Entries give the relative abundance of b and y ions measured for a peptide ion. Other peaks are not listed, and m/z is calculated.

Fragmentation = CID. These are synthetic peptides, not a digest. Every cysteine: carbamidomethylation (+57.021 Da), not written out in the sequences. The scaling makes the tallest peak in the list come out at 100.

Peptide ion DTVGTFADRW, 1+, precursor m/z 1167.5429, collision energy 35
361.198,13 "y2"
694.331,2 "y5"
951.468,3 "y8"
963.453,12 "b9"
1052.516,100 "y9"

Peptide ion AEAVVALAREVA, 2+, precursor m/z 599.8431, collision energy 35
189.123,1 "y2"
201.087,2 "b2"
272.124,2 "b3"
318.166,2 "y3"
371.193,4 "b4"
414.751,1 "y8^2"
441.264,6 "b9^2"
464.285,2 "y9^2"
470.261,6 "b5"
474.267,9 "y4"
499.803,3 "y10^2"
505.785,49 "b10^2"
541.298,94 "b6"
545.304,12 "y5"
555.319,100 "b11^2"
564.325,14 "y11^2"
654.382,7 "b7"
658.388,5 "y6"
725.419,10 "b8"
729.425,7 "y7"
828.494,6 "y8"
881.520,12 "b9"
927.562,1 "y9"
1010.563,51 "b10"

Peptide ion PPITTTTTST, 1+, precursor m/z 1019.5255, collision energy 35
308.145,24 "y3"
409.193,44 "y4"
510.292,34 "b5"
611.340,34 "b6"
712.388,50 "b7"
813.435,57 "b8"
825.420,1 "y8"
900.467,100 "b9"
922.473,19 "y9"

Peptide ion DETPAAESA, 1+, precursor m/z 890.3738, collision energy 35
377.167,2 "y4"
514.214,4 "b5"
545.257,100 "y6"
585.251,19 "b6"
646.304,21 "y7"
714.294,81 "b7"
775.347,1 "y8"
801.326,54 "b8"

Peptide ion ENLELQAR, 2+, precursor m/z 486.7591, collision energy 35
175.119,17 "y1"
244.093,12 "b2"
246.156,73 "y2"
357.177,14 "b3"
365.216,12 "y6^2"
374.215,100 "y3"
422.238,3 "y7^2"
599.304,7 "b5"
616.341,58 "y5"
727.362,3 "b6"
729.425,22 "y6"
798.399,2 "b7"
843.468,1 "y7"

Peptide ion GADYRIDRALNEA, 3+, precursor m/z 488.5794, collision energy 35
244.093,2 "b3"
333.140,2 "y3"
396.188,1 "b7^2"
446.225,2 "y4"
451.241,1 "y8^2"
474.238,3 "b8^2"
509.757,2 "b9^2"
566.299,14 "b10^2"
610.823,4 "y10^2"
623.320,13 "b11^2"
668.336,45 "y11^2"
687.842,100 "b12^2"